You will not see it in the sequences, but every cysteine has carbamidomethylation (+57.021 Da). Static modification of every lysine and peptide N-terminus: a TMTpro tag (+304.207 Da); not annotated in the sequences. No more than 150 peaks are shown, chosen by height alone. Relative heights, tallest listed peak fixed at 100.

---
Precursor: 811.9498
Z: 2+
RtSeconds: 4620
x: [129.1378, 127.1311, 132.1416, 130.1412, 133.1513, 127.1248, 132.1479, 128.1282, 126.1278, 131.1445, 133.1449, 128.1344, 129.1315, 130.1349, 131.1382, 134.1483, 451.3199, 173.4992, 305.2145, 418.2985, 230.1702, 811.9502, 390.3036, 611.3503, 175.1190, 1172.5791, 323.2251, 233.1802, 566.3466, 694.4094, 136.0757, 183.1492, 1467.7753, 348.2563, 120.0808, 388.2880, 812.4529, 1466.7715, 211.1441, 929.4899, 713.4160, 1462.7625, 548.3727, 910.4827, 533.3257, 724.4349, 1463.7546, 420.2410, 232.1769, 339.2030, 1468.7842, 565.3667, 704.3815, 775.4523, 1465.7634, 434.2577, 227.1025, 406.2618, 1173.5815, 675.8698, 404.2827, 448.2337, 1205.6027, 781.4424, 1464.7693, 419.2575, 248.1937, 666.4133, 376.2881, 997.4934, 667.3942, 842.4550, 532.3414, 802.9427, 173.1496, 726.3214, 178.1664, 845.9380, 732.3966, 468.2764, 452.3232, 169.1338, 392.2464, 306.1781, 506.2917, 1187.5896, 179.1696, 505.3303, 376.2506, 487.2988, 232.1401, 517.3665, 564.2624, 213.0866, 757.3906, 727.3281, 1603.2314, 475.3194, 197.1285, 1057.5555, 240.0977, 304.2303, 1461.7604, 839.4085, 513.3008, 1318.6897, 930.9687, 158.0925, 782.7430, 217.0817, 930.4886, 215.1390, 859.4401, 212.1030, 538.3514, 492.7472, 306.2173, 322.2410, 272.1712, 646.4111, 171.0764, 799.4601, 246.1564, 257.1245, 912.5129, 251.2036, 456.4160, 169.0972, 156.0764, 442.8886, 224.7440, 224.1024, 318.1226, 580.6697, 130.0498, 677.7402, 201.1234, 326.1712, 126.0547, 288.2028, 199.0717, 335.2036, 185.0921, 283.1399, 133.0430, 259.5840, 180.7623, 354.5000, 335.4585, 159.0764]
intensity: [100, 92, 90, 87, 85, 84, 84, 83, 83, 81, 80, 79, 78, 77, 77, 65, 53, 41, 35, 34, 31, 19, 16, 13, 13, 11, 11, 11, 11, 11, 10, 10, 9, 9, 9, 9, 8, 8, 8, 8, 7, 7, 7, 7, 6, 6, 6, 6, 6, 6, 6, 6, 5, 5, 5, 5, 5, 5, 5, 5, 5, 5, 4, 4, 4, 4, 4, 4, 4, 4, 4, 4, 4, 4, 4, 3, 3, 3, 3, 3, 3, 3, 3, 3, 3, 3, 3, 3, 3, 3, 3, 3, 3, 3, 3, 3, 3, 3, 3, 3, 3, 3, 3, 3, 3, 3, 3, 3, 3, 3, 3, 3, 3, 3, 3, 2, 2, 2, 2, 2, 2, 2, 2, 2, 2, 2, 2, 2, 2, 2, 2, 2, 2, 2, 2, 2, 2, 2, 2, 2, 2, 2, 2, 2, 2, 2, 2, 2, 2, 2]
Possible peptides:
* LFESEFDK	99%
Modified residues: only the fixed ones
Chemical formula: C63[13C]14H117N11[15N]4O22
Precursor mass error: +0.1 ppm
Intensity explained: 76%
Cleavages seen: 7 of 7
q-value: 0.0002
Source protein: DmX-like protein 1 (Dmxl1, A0A8I5ZU67)
Precursor neutral mass: 1621.885 Da
Residues whose order the peaks leave open: none
Ions assigned: 120.0808 is immonium F, 126.1278 is reporter, 127.1248 is reporter, 127.1311 is reporter, 128.1282 is reporter, 128.1344 is reporter, 129.1315 is reporter, 129.1378 is reporter, 130.1349 is reporter, 130.1412 is reporter, 131.1382 is reporter, 131.1445 is reporter, 132.1416 is reporter, 132.1479 is reporter, 133.1449 is reporter, 133.1513 is reporter, 134.1483 is reporter, 305.2145 is cleaved tag, 306.2173 is cleaved tag isotope, 390.3036 is a(1)+, 418.2985 is b(1)+, 451.3199 is y(1)+, 452.3232 is y(1)+ isotope, 565.3667 is b(2)+, 566.3466 is y(2)+, 666.4133 is a(3)+, 694.4094 is b(3)+, 713.4160 is y(3)+, 781.4424 is b(4)+, 802.9427 is parent-H2O++, 811.9502 is parent++, 812.4529 is parent++ isotope, 842.4550 is y(4)+, 910.4827 is b(5)+, 929.4899 is y(5)+, 930.4886 is y(5)+ isotope, 1057.5555 is b(6)+, 1172.5791 is b(7)+, 1173.5815 is b(7)+ isotope, 1187.5896 is y(7)-H2O+, 1205.6027 is y(7)+

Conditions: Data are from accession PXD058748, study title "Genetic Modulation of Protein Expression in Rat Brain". The biological source of the sample is Rattus norvegicus. Recorded for this sample: material: whole brain. The proteins underwent trypsin digestion. Spectra from Orbitrap Fusion, fragmentation method HCD.